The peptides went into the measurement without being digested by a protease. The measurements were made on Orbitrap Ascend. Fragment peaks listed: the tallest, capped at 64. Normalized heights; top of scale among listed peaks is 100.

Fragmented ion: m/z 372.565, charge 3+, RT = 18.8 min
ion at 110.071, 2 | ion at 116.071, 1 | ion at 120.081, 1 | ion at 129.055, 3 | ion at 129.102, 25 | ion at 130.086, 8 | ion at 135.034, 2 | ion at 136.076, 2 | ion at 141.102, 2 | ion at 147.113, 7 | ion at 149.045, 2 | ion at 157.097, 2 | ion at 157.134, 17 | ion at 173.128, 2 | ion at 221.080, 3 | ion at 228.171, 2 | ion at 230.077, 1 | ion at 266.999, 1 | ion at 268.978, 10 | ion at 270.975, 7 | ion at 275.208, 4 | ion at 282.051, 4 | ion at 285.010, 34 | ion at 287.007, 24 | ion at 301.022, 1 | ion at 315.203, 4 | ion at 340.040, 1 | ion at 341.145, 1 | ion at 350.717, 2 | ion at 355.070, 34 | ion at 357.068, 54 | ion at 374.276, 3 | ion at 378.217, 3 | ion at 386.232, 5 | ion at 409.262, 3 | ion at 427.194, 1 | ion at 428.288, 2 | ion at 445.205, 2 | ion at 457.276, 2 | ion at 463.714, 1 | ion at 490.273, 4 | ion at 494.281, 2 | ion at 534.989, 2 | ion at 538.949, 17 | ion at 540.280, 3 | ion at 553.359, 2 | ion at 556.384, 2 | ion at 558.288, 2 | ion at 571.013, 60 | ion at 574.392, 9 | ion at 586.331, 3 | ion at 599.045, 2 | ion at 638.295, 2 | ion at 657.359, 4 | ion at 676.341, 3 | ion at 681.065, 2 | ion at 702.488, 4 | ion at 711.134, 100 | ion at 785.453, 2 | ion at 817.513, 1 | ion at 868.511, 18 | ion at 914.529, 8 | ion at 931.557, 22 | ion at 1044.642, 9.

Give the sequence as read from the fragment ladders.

The neutral mass of the precursor (m/z 372.565, 3+) is 1114.673 Da.

The y series goes from the C-terminus, and its starting value is water plus a proton (19.018):
y1 147.113: +128.095 = K
y2 275.208: +128.095 = K
y3 374.276: +99.068 = V
y5 574.392: +200.116 = a gap that could be L/I + S, or T + V
y6 702.488: +128.096 = K
y7 817.513: +115.025 = D
y8 931.557: +114.044 = N
y9 1044.642: +113.085 = L/I
Interval from the last y ion to the full peptide (MH+): 71.04 = A

Partial sequence: ALNDK{200.116}VKK. Each L may be isoleucine.

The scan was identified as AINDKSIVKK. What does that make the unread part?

Gap 200.116 -> SI (200.116)
The whole peptide comes to 1114.671 Da, against 1114.673 measured.

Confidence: 0.99
Explained peaks: 129.102 = y1-H2O | 130.086 = y1-NH3 | 147.113 = y1 | 157.134 = a2 | 275.208 = y2 | 374.276 = y3 | 409.262 = y7++ | 457.276 = y8-H2O++ | 556.384 = y5-H2O | 574.392 = y5 | 702.488 = y6 | 817.513 = y7 | 914.529 = y8-NH3 | 931.557 = y8 | 1044.642 = y9